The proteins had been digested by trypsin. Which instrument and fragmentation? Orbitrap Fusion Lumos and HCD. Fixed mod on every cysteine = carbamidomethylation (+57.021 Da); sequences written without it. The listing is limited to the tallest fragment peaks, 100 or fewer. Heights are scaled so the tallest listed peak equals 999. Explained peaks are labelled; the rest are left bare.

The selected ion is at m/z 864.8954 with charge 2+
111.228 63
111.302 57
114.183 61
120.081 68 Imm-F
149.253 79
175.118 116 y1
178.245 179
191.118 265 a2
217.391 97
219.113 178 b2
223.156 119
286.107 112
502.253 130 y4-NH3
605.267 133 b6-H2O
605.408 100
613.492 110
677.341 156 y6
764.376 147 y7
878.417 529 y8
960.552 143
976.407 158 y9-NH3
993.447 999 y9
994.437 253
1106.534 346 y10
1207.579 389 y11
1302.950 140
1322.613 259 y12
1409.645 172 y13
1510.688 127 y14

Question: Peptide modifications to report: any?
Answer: No reportable modification.

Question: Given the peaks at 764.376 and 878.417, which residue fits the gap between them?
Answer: Subtraction gives 114.041, which matches the residue mass of asparagine (N) (114.043).

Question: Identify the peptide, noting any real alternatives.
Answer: AFTSDTIDNSGTCAIR
Match confidence: near certain